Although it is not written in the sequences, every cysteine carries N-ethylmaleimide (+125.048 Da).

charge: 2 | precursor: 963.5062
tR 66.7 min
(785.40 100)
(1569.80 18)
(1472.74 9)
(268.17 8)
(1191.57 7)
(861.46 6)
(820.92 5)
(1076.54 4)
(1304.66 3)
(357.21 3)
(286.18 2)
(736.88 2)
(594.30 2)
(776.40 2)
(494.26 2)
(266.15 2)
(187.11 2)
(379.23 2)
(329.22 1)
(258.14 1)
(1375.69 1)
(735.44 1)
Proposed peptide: VSVAPPAIDNTPAVANFSR 99%
Mods: none
Elemental formula: C85H136N24O27
Precursor mass error: -1.5 ppm
Intensity explained: 100%
Bond coverage: 10 of 18
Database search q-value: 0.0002
Measured neutral mass: 1924.998 Da
Interpreted peaks:
- b2, 187.11
- int SVA, 258.14
- int APP, 266.15
- b3-H2O, 268.17
- b3, 286.18
- a4, 329.22
- b4, 357.21
- int PPAI, 379.23
- int PPAID, 494.26
- y5, 594.30
- b8, 735.44
- y14++, 736.88
- y15-H2O++, 776.40
- y15++, 785.40
- y16++, 820.92
- y8, 861.46
- y10, 1076.54
- y11, 1191.57
- y12, 1304.66
- y13, 1375.69
- y14, 1472.74
- y15, 1569.80

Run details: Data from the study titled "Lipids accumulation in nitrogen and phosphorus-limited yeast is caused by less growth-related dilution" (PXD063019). Species in the dataset: Yarrowia lipolytica and Rhodotorula toruloides. Experimental condition: strain: IFO0880; material: cells; method: label-free data-dependent acquisition, Orbitrap Fusion Lumos. Digestion of the proteins employed trypsin. Which fragmentation method? HCD.